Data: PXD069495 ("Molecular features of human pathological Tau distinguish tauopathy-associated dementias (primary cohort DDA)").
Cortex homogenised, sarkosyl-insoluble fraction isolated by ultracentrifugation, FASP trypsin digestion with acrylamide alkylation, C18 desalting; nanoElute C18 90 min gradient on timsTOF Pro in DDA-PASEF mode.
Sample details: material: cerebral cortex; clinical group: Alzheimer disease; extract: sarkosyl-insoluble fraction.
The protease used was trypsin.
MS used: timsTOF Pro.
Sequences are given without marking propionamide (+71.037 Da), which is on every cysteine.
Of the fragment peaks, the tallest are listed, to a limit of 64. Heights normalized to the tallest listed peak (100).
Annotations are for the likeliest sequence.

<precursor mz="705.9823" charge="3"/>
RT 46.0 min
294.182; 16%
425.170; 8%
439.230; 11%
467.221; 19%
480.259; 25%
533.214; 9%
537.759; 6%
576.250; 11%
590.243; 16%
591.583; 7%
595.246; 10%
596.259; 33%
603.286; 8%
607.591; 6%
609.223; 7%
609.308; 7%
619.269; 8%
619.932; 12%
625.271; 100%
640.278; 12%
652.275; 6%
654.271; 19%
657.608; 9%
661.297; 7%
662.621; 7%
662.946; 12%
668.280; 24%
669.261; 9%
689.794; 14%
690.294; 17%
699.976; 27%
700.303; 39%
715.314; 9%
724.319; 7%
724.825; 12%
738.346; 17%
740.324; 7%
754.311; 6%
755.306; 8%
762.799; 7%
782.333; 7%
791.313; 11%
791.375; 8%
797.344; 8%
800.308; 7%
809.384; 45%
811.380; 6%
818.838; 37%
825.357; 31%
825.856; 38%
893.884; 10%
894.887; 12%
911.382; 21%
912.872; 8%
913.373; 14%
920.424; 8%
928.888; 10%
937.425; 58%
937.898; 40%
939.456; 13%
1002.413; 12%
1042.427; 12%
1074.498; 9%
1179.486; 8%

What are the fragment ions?
y2 = 294.182, a4 = 439.230, b4 = 467.221, y3 = 480.259, y8++ = 537.759, b10++ = 590.243, y14+++ = 596.259, y9++ = 603.286, y4 = 609.308, y15+++ = 625.271, b11++ = 654.271, y16+++ = 668.280, b12++ = 689.794, b12++ M+1 = 690.294, prec-H2O+++ = 699.976, prec-NH3+++ = 700.303, y11-H2O++ = 715.314, y11++ = 724.319, y11++ M+1 = 724.825, y5 = 738.346, b13++ = 754.311, y6-H2O = 791.375, b7 = 797.344, y6 = 809.384, b14++ = 818.838, y13++ = 825.357, y13++ M+1 = 825.856, y14++ = 893.884, b8 = 911.382, y7-NH3 = 920.424, y15-NH3++ = 928.888, y7 = 937.425, b9 = 1042.427, y8 = 1074.498, b10 = 1179.486

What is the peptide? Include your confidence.
LESHSDQNMHQAEEWFK (99%)